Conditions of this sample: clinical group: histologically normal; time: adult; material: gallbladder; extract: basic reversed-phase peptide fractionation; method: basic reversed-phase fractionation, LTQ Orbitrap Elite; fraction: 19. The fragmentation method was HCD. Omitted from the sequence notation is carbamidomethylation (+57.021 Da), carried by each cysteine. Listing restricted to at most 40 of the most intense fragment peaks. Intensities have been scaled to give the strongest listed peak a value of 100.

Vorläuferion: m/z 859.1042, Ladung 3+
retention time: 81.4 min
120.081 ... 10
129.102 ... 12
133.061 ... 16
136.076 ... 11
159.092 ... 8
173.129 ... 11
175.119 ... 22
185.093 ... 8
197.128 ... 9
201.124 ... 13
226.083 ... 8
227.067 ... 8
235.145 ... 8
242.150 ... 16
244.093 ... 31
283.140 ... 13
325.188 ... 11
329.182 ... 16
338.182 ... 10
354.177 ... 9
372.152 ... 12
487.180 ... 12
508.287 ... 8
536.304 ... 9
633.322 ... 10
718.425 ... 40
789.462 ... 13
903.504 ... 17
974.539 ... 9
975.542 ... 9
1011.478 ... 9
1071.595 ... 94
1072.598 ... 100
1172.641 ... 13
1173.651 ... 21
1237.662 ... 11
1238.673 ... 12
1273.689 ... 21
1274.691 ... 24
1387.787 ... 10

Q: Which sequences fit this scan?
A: DQQDCTLSLQLTTPANAPIGLYR
Confidence in the match: near certain

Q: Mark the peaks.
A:
- 175.119: y1+
- 338.182: y2+
- 508.287: y4+
- 718.425: y6+
- 789.462: y7+
- 903.504: y8+
- 974.539: y9+
- 1071.595: y10+
- 536.304: y10++
- 1172.641: y11+
- 1273.689: y12+
- 244.093: b2+
- 372.152: b3+
- 487.180: b4+
- 226.083: b2-H2O+
- 227.067: b2-NH3+
- 173.129: internal LS-CO
- 201.124: internal LS
- 242.150: internal LQ
- 283.140: internal PAN
- 329.182: internal SLQ
- 354.177: internal PANA
- 136.076: immonium Y
- 975.542: y9+ M+1
- 1072.598: y10+ M+1
- 1274.691: y12+ M+1

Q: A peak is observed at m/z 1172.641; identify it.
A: m/z 1172.641 is assigned as y11+, that is, the last 11 residues (TPANAPIGLYR), charge 1+.

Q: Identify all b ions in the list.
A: b2, b3 and b4.

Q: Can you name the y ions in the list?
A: y1, y2, y4, y6, y7, y8, y9, y10, y11 and y12.

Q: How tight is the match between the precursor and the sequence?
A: Theoretical m/z = 859.0989, thus error = +6.2 ppm.